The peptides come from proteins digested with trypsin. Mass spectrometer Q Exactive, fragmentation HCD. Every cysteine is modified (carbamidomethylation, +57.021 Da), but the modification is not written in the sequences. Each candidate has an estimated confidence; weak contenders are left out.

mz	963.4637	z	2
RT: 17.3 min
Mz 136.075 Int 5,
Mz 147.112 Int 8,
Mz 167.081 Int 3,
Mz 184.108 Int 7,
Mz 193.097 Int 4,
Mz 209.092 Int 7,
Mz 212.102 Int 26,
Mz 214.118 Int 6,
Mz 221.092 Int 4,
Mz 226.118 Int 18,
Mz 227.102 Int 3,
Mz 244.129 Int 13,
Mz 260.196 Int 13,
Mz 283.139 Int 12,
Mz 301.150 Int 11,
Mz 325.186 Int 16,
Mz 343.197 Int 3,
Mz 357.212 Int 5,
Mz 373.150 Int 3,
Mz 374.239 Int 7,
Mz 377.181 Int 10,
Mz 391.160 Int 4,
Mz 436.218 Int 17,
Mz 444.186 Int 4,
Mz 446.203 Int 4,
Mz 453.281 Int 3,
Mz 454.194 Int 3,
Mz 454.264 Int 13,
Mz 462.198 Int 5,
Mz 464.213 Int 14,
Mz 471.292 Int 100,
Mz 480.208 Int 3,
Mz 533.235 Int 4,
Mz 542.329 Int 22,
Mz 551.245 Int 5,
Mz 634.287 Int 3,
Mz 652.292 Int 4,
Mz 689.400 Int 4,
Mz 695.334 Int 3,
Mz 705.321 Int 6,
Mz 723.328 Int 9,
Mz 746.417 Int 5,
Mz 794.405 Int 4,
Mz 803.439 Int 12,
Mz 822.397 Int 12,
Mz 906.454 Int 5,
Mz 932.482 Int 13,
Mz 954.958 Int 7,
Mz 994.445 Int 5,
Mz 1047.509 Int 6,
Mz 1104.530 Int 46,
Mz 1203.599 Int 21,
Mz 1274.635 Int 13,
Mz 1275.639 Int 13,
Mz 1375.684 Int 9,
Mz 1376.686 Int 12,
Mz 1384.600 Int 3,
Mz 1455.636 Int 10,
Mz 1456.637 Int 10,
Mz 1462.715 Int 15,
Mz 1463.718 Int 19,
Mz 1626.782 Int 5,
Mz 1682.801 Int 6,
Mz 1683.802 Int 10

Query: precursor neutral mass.
1924.913 Da, calculated as (m/z − 1.00728) × 2.

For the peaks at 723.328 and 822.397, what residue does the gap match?
They sit 99.069 apart, and that matches valine (V) (residue mass 99.068).

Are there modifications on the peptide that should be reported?
No, none to report.

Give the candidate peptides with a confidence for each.
DKGYSTAVGDEGGFAPNLK
Confidence: 0.99

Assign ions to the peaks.
136.075 -> imm. Y; 147.112 -> y1; 184.108 -> int(PN-CO); 193.097 -> int(GY-CO); 212.102 -> int(PN); 221.092 -> int(GY); 226.118 -> b2-H2O; 227.102 -> b2-NH3; 244.129 -> b2; 260.196 -> y2; 283.139 -> b3-H2O; 301.150 -> b3; 325.186 -> int(PNL); 357.212 -> y3-NH3; 374.239 -> y3; 391.160 -> int(EGGF); 436.218 -> a4; 446.203 -> b4-H2O; 453.281 -> y4-H2O; 454.264 -> y4-NH3; 464.213 -> b4; 471.292 -> y4; 533.235 -> b5-H2O; 542.329 -> y5; 551.245 -> b5; 634.287 -> b6-H2O; 652.292 -> b6; 689.400 -> y6; 695.334 -> a7; 705.321 -> b7-H2O; 723.328 -> b7; 746.417 -> y7; 794.405 -> a8; 803.439 -> y8; 822.397 -> b8; 932.482 -> y9; 954.958 -> precursor-NH3++; 994.445 -> b10; 1047.509 -> y10; 1104.530 -> y11; 1203.599 -> y12; 1274.635 -> y13; 1275.639 -> y13 isotope; 1375.684 -> y14; 1376.686 -> y14 isotope; 1384.600 -> b14; 1455.636 -> b15; 1456.637 -> b15 isotope; 1462.715 -> y15; 1463.718 -> y15 isotope; 1682.801 -> y17; 1683.802 -> y17 isotope

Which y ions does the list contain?
y1, y2, y3, y4, y5, y6, y7, y8, y9, y10, y11, y12, y13, y14, y15 and y17.

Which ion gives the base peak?
Ion: y4. m/z: 471.292. Corresponds to the last 4 residues (PNLK), charge 1+.

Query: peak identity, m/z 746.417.
Peak at m/z 746.417, assigned y7: the last 7 residues (GFAPNLK), charge 1+.

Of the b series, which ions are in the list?
b2, b3, b4, b5, b6, b7, b8, b10, b14 and b15.